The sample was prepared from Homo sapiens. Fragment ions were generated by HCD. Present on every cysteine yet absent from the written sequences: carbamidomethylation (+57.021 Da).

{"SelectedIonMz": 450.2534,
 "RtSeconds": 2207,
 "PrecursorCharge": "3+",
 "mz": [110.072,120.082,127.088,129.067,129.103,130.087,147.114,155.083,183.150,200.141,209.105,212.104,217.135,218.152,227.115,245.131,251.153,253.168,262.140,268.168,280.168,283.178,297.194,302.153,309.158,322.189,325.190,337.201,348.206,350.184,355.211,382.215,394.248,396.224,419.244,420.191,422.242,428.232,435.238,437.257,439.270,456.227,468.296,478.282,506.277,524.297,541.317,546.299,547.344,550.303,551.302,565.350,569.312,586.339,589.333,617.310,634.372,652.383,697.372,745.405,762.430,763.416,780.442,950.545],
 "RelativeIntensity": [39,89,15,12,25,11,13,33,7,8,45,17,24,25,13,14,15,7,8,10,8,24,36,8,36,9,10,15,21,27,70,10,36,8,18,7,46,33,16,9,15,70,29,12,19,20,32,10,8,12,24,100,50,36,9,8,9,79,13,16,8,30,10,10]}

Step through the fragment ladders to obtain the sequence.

At charge 3+, a precursor m/z of 450.2534 gives a neutral mass of 1347.738 Da.

y series | from C-terminus | start H2O + H+ (19.018):
y1 147.114: +128.096 = K
y2 218.152: +71.038 = A
y3 355.211: +137.059 = H
y4 468.296: +113.085 = L/I
y5 565.350: +97.054 = P
y6 652.383: +87.033 = S
y7 780.442: +128.059 = Q
y9 950.545: +170.103 = a gap that may be A + V, or G + L/I (this step gives no order)
End of the y ladder to MH+: 398.20 = a gap, left open

b ladder from the N-terminus, baseline proton = 1.007:
b2 245.131: +244.124 = a gap that may be F + P, or L/I + M (this step gives no order)
b3 302.153: +57.022 = G
b5 456.227: +154.074 = a gap that may be G + P (this step gives no order)
b6 569.312: +113.085 = L/I
b7 697.372: +128.060 = Q

b 302.153 plus y 950.545 differs from the neutral mass plus two protons by 97.05 = P
b 456.227 plus y 950.545 differs from the neutral mass plus two protons by 57.02 = G

These steps get as far as <gap 244.124>GPGLQSPLHAK, leaving the gaps open. Leu and Ile weigh the same, so both are written L.

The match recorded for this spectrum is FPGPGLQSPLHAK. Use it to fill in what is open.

- FP: calculated 244.121, observed 244.124
The whole peptide comes to 1347.730 Da, against 1347.738 measured.

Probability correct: 98%
What each peak is:
- 147.114: y1 +K
- 218.152: y2 +A
- 355.211: y3 +H
- 468.296: y4 +L
- 565.350: y5 +P
- 283.178: y5^2
- 652.383: y6 +S
- 780.442: y7 +Q
- 950.545: y9 +GL
- 245.131: b2 +FP
- 302.153: b3 +G
- 456.227: b5 +PG
- 569.312: b6 +L
- 697.372: b7 +Q
- 129.103: y1-18
- 130.087: y1-17
- 200.141: y2-18
- 337.201: y3-18
- 634.372: y6-18
- 762.430: y7-18
- 763.416: y7-17
- 382.215: y7-17^2
- 551.302: b6-18
- 217.135: a2
- 428.232: a5
- 541.317: a6
- 127.088: internal PG-28
- 155.083: internal PG
- 209.105: internal HA
- 212.104: internal GPG
- 251.153: internal LH
- 268.168: internal PGL
- 309.158: internal PGPG
- 322.189: internal LHA
- 325.190: internal GPGL
- 348.206: internal PLH
- 396.224: internal PGLQ
- 419.244: internal PLHA
- 422.242: internal PGPGL
- 435.238: internal SPLH
- 550.303: internal PGPGLQ
- 110.072: H immonium
- 120.082: F immonium